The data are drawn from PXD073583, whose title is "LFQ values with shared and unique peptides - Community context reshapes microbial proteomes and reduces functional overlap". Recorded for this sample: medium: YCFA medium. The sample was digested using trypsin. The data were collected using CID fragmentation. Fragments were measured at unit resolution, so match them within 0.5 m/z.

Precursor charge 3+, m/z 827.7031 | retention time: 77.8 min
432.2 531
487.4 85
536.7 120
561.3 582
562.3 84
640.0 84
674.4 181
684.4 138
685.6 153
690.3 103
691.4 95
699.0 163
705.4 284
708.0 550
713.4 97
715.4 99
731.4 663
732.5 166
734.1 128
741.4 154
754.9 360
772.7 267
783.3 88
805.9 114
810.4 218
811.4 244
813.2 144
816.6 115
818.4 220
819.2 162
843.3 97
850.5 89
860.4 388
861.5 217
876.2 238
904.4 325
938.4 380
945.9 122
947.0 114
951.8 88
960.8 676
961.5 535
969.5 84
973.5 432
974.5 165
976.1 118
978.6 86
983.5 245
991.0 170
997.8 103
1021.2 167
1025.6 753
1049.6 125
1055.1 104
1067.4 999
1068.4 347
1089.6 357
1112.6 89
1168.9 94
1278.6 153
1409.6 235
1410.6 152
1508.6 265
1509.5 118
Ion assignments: {"1067.4": "b8", "1025.6": "b17++", "960.8": "b16++", "731.4": "y7", "561.3": "y5", "708.0": "y13++", "432.2": "y4", "973.5": "y9", "860.4": "y8", "938.4": "b7", "754.9": "b12++", "1089.6": "b19++", "1068.4": "b8 13C", "904.4": "b15++", "705.4": "b11++", "772.7": "y14++", "1508.6": "b12", "811.4": "b13++", "1409.6": "b11", "861.5": "y8 13C", "674.4": "y6", "732.5": "y7 13C", "974.5": "y9 13C", "699.0": "y13-H2O++", "1278.6": "b10", "1410.6": "b11 13C", "536.7": "y10++", "1509.5": "b12 13C", "976.1": "y17++", "487.4": "y9++", "562.3": "y5 13C", "640.0": "b10++"}
Possible peptides:
  YGFYDEYEPNMVLEGIEGAER, confident
Mods: none
Monoisotopic mass: 2480.0842 Da
Intensity explained: 70%
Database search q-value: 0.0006
Protein's organism: Butyrivibrio fibrisolvens
Neutral mass: 2480.087 Da